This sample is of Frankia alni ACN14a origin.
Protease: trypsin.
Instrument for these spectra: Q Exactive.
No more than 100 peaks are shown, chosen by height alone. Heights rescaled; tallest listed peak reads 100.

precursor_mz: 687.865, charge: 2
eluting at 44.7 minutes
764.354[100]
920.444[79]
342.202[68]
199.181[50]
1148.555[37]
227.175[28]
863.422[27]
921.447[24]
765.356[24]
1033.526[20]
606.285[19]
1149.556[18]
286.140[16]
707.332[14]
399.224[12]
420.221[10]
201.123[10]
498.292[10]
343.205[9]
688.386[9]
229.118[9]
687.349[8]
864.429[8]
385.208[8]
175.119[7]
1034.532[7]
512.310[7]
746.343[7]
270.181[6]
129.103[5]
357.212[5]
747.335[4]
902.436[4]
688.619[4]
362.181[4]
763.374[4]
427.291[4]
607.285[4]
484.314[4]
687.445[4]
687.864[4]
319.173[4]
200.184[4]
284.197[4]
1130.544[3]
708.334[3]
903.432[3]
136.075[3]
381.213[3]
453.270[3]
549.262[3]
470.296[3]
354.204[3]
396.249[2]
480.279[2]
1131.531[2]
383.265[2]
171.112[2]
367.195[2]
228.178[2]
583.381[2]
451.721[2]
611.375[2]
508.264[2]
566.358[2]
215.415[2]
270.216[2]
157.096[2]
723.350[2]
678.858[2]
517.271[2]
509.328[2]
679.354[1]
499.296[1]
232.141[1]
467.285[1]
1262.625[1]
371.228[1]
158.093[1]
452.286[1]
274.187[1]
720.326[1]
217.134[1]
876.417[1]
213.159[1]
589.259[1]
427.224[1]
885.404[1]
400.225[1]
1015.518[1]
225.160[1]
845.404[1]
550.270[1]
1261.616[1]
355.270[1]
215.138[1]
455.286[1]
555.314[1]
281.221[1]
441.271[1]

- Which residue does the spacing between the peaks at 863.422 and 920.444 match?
  The gap equals 57.022 and corresponds to glycine (G), which has a residue mass of 57.021.

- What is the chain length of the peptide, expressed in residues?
  The peptide is 14 residues long.

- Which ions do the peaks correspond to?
  175.12: y1 | 232.14: y2 | 319.17: y3 | 420.22: y4 | 549.26: y5 | 606.29: y6 | 707.33: y7 | 764.35: y8 | 863.42: y9 | 920.44: y10 | 1033.53: y11 | 517.27: y11^2+ | 1148.56: y12 | 227.18: b2 | 342.20: b3 | 455.29: b4 | 512.31: b5 | 611.38: b6 | 158.09: y1-NH3 | 589.26: y6-NH3 | 746.34: y8-H2O | 845.40: y9-H2O | 902.44: y10-H2O | 451.72: y10-H2O^2+ | 1015.52: y11-H2O | 508.26: y11-H2O^2+ | 1130.54: y12-H2O | 1131.53: y12-NH3 | 199.18: a2 | 427.29: a4 | 484.31: a5 | 583.38: a6 | 678.86: precursor-H2O^2+ | 687.86: precursor^2+ | 129.10: internal GV-CO | 157.10: internal GV | 171.11: internal LG | 201.12: internal LD-CO | 229.12: internal LD | 270.18: internal LGV | 286.14: internal DLG | 385.21: internal DLGV | 399.22: internal LDLG | 200.18: a2 isotope | 228.18: b2 isotope | 343.21: b3 isotope | 400.23: internal LDLG isotope | 550.27: y5 isotope | 607.29: y6 isotope | 679.35: precursor-H2O^2+ isotope | 708.33: y7 isotope | 765.36: y8 isotope | 864.43: y9 isotope | 903.43: y10-H2O isotope | 921.45: y10 isotope | 1034.53: y11 isotope | 1149.56: y12 isotope

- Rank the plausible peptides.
  #1 LLDLGVGTGETSGR	very high, 99%

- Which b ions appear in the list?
  b2, b3, b4, b5 and b6.